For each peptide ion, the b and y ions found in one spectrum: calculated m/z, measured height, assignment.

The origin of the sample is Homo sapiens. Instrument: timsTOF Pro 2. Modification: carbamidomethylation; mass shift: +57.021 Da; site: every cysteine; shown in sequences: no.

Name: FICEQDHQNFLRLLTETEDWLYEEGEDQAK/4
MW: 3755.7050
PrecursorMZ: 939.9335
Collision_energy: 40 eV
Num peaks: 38
218.150 47 y2
261.160 107 b2
346.208 111 y3
461.235 199 y4
534.728 230 y9^2
550.233 49 b4
590.278 201 y5
591.270 131 y10^2
647.299 219 y6
660.277 155 b10^2
684.309 160 y11^2
716.819 114 b11^2
741.823 90 y12^2
776.342 354 y7
793.319 151 b6
794.870 104 b12^2
851.412 142 b13^2
905.385 448 y8
907.954 84 b14^2
930.377 113 b7
958.478 107 b15^2
1022.999 129 b16^2
1058.436 100 b8
1068.448 999 y9
1073.523 139 b17^2
1138.044 185 b18^2
1172.479 58 b9
1181.532 159 y10
1195.558 396 b19^2
1288.597 466 b20^2
1345.139 462 b21^2
1350.145 11 y22^2
1367.611 15 y11
1426.671 113 b22^2
1432.631 63 b11
1482.638 52 y12
1491.192 89 b23^2
1611.681 52 y13

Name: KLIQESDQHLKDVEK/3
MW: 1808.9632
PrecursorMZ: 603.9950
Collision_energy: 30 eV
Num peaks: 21
355.270 308 b3
375.224 718 y3
434.748 678 y7^2
490.251 462 y4
498.777 920 y8^2
540.278 515 b9^2
596.820 616 b10^2
599.807 418 y10^2
618.346 867 y5
664.328 678 y11^2
699.404 370 b6
718.381 361 b12^2
728.357 312 y12^2
731.430 326 y6
784.899 497 y13^2
814.430 269 b7
832.436 379 b14^2
841.441 999 y14^2
942.489 374 b8
1079.548 251 b9
1327.649 339 y11

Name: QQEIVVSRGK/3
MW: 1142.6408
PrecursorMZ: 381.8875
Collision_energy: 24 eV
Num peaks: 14
273.672 461 y5^2
323.206 741 y6^2
360.235 216 y3
386.167 208 b3
444.269 302 y8^2
447.267 989 y4
499.251 317 b4
499.275 164 b9^2
508.298 139 y9^2
546.336 999 y5
598.320 188 b5
645.404 240 y6
758.488 235 y7
784.420 22 b7

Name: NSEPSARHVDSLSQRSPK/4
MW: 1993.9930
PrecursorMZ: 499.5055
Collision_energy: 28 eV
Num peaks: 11
331.125 383 b3
451.756 560 y8^2
509.270 999 y9^2
558.804 465 y10^2
586.247 138 b6
615.357 245 y5
702.389 276 y6
784.419 375 y14^2
815.473 77 y7
832.945 909 y15^2
902.505 383 y8

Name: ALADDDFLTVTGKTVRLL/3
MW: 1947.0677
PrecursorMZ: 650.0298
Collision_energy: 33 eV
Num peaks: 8
256.166 352 b3
486.219 136 b5
674.343 153 b13^2
774.401 100 b15^2
846.962 999 y15^2
852.452 84 b16^2
882.481 779 y16^2
939.023 96 y17^2

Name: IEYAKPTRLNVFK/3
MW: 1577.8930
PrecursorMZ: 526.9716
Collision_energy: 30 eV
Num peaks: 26
243.134 149 b2
294.181 242 y2
393.250 171 y3
406.197 293 b3
439.266 93 y7^2
477.234 140 b4
487.793 348 y8^2
536.811 330 b9^2
551.840 365 y9^2
587.359 412 y10^2
593.833 220 b10^2
605.329 77 b5
620.377 100 y5
643.367 420 b11^2
668.890 999 y11^2
702.382 81 b6
716.901 75 b12^2
733.412 883 y12^2
776.478 77 y6
877.525 118 y7
959.531 122 b8
974.578 784 y8
1102.673 180 y9
1173.710 63 y10
1186.658 47 b10
1285.726 103 b11

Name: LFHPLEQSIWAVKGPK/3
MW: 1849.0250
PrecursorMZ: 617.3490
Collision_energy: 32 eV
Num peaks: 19
261.160 571 b2
301.187 460 y3
393.237 872 y7^2
398.219 959 b3
528.350 380 y5
599.388 563 y6
608.355 809 b5
711.382 721 b12^2
726.914 674 y13^2
737.398 166 b6
775.430 840 b13^2
785.467 634 y7
803.941 516 b14^2
865.457 539 b7
898.551 801 y8
952.489 999 b8
985.583 650 y9
1113.641 468 y10
1452.821 563 y13

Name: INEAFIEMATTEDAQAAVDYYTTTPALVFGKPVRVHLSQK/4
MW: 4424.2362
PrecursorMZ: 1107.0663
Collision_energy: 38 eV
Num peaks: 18
357.177 673 b3
428.214 563 b4
575.282 999 b5
688.366 269 b6
817.409 224 b7
888.536 207 y16^2
939.060 444 y17^2
948.450 295 b8
989.583 312 y18^2
1019.487 475 b9
1040.107 664 y19^2
1120.534 198 b10
1121.639 489 y20^2
1203.171 453 y21^2
1221.582 229 b11
1260.684 387 y22^2
1310.218 629 y23^2
1345.737 286 y24^2